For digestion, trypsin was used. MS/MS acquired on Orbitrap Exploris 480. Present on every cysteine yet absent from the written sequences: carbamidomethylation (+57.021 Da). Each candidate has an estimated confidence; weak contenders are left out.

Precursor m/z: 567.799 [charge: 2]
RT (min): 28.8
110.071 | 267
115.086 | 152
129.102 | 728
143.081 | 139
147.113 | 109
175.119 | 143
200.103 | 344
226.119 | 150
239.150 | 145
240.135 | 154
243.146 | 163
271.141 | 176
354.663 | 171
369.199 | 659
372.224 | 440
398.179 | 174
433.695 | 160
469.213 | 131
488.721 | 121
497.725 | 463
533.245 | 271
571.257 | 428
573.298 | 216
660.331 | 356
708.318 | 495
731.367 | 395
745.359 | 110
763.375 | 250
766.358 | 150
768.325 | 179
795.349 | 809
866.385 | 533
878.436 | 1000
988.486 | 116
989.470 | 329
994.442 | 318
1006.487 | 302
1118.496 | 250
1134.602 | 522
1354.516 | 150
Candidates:
#1 KQFASGGSPQK, 99%
Modified residues: none
Chemical formula: C49H79N15O16
Calculated mass: 1133.5829 Da
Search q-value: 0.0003
Observed mass: 1133.583 Da
Residues the ladder does not order: G6-S8, P9-Q10
Matched peaks:
110.071 | 267 "?"
115.086 | 152 "?"
129.102 | 728 "y1-H2O"
143.081 | 139 "?"
147.113 | 109 "y1"
175.119 | 143 "?"
200.103 | 344 "?"
226.119 | 150 "?"
239.150 | 145 "b2-H2O"
240.135 | 154 "b2-NH3"
243.146 | 163 "?"
271.141 | 176 "?"
354.663 | 171 "?"
369.199 | 659 "?"
372.224 | 440 "y3"
398.179 | 174 "?"
433.695 | 160 "?"
469.213 | 131 "?"
488.721 | 121 "?"
497.725 | 463 "?"
533.245 | 271 "?"
571.257 | 428 "?"
573.298 | 216 "y6"
660.331 | 356 "y7"
708.318 | 495 "?"
731.367 | 395 "y8"
745.359 | 110 "b8-H2O"
763.375 | 250 "b8"
766.358 | 150 "?"
768.325 | 179 "?"
795.349 | 809 "?"
866.385 | 533 "?"
878.436 | 1000 "y9"
988.486 | 116 "b10"
989.470 | 329 "y10-NH3"
994.442 | 318 "?"
1006.487 | 302 "y10"
1118.496 | 250 "?"
1134.602 | 522 "?"
1354.516 | 150 "?"